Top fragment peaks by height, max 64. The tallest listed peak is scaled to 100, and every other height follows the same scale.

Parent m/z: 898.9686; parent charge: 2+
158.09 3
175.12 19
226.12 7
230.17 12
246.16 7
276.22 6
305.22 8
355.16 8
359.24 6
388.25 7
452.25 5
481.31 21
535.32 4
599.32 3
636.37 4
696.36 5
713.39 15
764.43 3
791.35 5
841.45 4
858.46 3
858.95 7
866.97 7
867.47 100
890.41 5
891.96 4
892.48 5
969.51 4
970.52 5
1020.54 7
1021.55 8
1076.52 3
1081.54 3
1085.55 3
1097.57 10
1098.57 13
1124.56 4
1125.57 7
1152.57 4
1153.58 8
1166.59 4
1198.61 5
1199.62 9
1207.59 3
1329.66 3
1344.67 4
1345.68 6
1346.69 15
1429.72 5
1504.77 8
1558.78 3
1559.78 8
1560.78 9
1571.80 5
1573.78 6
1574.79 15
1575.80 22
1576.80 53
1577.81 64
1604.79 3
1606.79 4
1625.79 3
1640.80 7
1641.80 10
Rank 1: (+304.21)-M(+15.99)FTQQQPQELAR
Estimated probability: 0.90
Modified residues: a TMTpro tag on the N-terminus and oxidation on M1; Theoretical neutral mass: 1795.9212 Da; Error: +0.8 ppm; Share of listed intensity explained: 24%; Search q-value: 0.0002; Source protein: BTB/POZ domain-containing protein KCTD12 (KCTD12, Q96CX2); Organism: Homo sapiens; Observed mass: 1795.923 Da
Annotated peaks:
158.09 3 y(1)-NH3
175.12 19 y(1)
226.12 7 unassigned
230.17 12 unassigned
246.16 7 y(2)
276.22 6 unassigned
305.22 8 whole tag
355.16 8 unassigned
359.24 6 y(3)
388.25 7 unassigned
452.25 5 b(1)
481.31 21 unassigned
535.32 4 b(2)-CH4SO
599.32 3 b(2)
636.37 4 b(3)-CH4SO
696.36 5 y(6)-NH3
713.39 15 y(6)
764.43 3 b(4)-CH4SO
791.35 5 unassigned
841.45 4 y(7)
858.46 3 unassigned
858.95 7 unassigned
866.97 7 parent-CH4SO++
867.47 100 unassigned
890.41 5 unassigned
891.96 4 unassigned
892.48 5 b(5)-CH4SO
969.51 4 y(8)
970.52 5 unassigned
1020.54 7 b(6)-CH4SO
1021.55 8 b(6)-CH4SO isotope
1076.52 3 unassigned
1081.54 3 unassigned
1085.55 3 unassigned
1097.57 10 y(9)
1098.57 13 y(9) isotope
1124.56 4 unassigned
1125.57 7 unassigned
1152.57 4 unassigned
1153.58 8 unassigned
1166.59 4 unassigned
1198.61 5 y(10)
1199.62 9 unassigned
1207.59 3 unassigned
1329.66 3 unassigned
1344.67 4 unassigned
1345.68 6 y(11)
1346.69 15 unassigned
1429.72 5 unassigned
1504.77 8 unassigned
1558.78 3 unassigned
1559.78 8 unassigned
1560.78 9 unassigned
1571.80 5 unassigned
1573.78 6 unassigned
1574.79 15 unassigned
1575.80 22 unassigned
1576.80 53 unassigned
1577.81 64 unassigned
1604.79 3 b(11)-H2O
1606.79 4 unassigned
1625.79 3 unassigned
1640.80 7 unassigned
1641.80 10 unassigned

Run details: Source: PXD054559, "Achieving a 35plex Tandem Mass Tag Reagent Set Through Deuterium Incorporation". In terms of species, the sample is from Homo sapiens. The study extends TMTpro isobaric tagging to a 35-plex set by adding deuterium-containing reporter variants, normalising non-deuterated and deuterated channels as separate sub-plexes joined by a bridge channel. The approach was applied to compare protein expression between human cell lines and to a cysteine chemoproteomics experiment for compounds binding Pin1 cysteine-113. Experimental condition: material: cells. Proteolysis was carried out with trypsin. Frag. method: HCD.